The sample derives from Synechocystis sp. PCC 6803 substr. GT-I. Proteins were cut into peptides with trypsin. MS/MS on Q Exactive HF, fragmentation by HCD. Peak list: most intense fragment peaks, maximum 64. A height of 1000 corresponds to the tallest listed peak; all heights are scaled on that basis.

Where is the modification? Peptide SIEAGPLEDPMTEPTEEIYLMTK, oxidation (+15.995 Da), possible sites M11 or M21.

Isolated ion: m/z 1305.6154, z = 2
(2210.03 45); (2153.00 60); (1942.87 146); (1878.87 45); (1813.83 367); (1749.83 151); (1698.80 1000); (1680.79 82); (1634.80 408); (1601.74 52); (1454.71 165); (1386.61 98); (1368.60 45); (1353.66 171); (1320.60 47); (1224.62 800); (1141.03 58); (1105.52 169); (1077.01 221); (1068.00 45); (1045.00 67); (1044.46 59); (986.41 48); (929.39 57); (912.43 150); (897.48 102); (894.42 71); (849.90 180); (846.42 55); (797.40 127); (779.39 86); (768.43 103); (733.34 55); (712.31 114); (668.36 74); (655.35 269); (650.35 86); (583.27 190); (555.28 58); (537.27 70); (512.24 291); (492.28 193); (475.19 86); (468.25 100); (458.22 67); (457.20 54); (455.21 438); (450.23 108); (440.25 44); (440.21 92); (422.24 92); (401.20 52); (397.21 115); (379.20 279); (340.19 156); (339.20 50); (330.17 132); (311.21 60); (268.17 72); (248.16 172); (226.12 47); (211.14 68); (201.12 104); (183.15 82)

The assignment to M11 agrees with y3 at 379.20, y5 at 655.35 and y10 at 1224.62, while the assignment to M21 does not. The site is M11, and the peptide is written SIEAGPLEDPM[Oxidation]TEPTEEIYLMTK.

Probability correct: 99%
Peak identities: y2 = 248.16, y3 = 379.20, y4 = 492.28, y5 = 655.35, y6 = 768.43, y7 = 897.48, y10 = 1224.62, y11 = 1353.66, y12 = 1454.71, y13 = 1601.74, y14 = 1698.80, y14++ = 849.90, y15 = 1813.83, y16 = 1942.87, y18 = 2153.00, y18++ = 1077.01, y19 = 2210.03, y19++ = 1105.52, y20++ = 1141.03, b2 = 201.12, b3 = 330.17, b4 = 401.20, b5 = 458.22, b6 = 555.28, b7 = 668.36, b8 = 797.40, b9 = 912.43, b13 = 1386.61, y14-CH4SO = 1634.80, y14-H2O = 1680.79, y15-CH4SO = 1749.83, y16-CH4SO = 1878.87, y18-CH4SO++ = 1045.00, y18-H2O++ = 1068.00, b5-H2O = 440.21, b6-H2O = 537.27, b7-H2O = 650.35, b8-H2O = 779.39, b9-H2O = 894.42, b13-H2O = 1368.60, internal PL-CO = 183.15, internal PL = 211.14, internal AGP = 226.12, internal GPL = 268.17, internal AGPL = 339.20, internal PLE = 340.19, internal GPLE = 397.21, internal PLED = 455.21, internal EPTE = 457.20, internal PM[Oxidation]TE = 475.19, internal PTEEIY = 733.34